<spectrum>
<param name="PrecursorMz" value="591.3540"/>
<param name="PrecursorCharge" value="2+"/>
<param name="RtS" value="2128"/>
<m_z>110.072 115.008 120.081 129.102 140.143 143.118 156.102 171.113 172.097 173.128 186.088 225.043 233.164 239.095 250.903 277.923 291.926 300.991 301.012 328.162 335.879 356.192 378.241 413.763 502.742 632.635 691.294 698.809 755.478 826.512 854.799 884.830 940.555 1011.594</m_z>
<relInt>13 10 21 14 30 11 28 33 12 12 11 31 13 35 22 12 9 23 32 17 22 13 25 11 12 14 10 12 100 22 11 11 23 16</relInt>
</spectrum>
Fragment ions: [(755.478, "y6"), (378.241, "y6 2+"), (826.512, "y7 +A"), (413.763, "y7 2+"), (940.555, "y8 +N"), (1011.594, "y9 +A"), (171.113, "b2 +VA"), (356.192, "b4 +AN"), (143.118, "a2"), (328.162, "int(AANA)")]
Rank 1: VAANAPK[Lactyl]GILR (low, 40%)
Neutral mass: 1180.693 Da

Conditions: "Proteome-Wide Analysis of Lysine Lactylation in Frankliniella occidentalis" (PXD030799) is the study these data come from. Biological source: Frankliniella sp. BIOUG14947-G11. Sample conditions: material: whole insect; extract: anti-lactyllysine immunoaffinity enrichment. Proteins were proteolysed with trypsin. Instrument and fragmentation method: Q Exactive HF, HCD.